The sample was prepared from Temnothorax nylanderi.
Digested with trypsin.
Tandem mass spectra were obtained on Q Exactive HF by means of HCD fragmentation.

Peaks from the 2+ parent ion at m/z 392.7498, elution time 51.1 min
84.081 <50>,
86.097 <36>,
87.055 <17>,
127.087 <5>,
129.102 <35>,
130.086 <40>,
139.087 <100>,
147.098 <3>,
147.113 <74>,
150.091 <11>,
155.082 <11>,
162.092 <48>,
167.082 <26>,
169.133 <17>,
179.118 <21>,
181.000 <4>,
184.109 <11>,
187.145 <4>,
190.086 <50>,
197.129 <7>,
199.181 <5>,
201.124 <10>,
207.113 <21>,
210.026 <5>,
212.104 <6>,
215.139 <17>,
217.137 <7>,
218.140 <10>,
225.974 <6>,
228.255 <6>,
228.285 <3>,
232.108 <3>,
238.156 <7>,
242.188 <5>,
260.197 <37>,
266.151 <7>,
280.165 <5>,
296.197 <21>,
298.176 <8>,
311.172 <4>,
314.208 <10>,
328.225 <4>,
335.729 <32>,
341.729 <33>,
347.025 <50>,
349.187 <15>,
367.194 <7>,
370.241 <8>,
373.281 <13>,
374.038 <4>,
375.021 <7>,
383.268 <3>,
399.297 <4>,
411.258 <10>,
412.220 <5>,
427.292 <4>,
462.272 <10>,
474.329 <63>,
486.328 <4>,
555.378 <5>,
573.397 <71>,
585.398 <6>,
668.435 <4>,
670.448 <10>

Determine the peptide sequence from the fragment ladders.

The precursor ion at m/z 392.7498 carries charge 2+, so its neutral mass is 783.485 Da.

Start at 19.018 (water plus a proton) and follow the y series from the C-terminus:
y1 147.113: +128.095 = K
y2 260.197: +113.084 = L/I
y3 373.281: +113.084 = L/I
y4 474.329: +101.048 = T
y5 573.397: +99.068 = V
y6 670.448: +97.051 = P
MH+ minus the last y ion: 114.04 = G with the terminal +57.02

b series, read from the N-terminus, beginning at a proton (1.007):
b2 212.104: +211.097 = a gap that fits N + P (order open)
b3 311.172: +99.068 = V
b4 412.220: +101.048 = T
The whole peptide (MH+ - H2O) lies 354.26 above the last b ion, matching a gap, left open

For the matched peptide, (cam)-GPVTLIK, the calculated mass is 783.485 Da. The masses do not tell L from I, so that choice is not read from the ladders.

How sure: 85%
Marked peaks: 84.081 [imm(K-NH3)], 86.097 [imm(L/I)], 87.055 [a1], 129.102 [y1-H2O], 130.086 [y1-NH3], 147.113 [y1], 184.109 [a2], 212.104 [b2], 242.188 [y2-H2O], 260.197 [y2], 280.165 [int. PVT-H2O], 296.197 [int. VTL-H2O], 298.176 [int. PVT], 311.172 [b3], 314.208 [int. VTL], 328.225 [int. TLI], 335.729 [y6++], 373.281 [y3], 411.258 [int. PVTL], 412.220 [b4], 427.292 [int. VTLI], 474.329 [y4], 573.397 [y5], 670.448 [y6]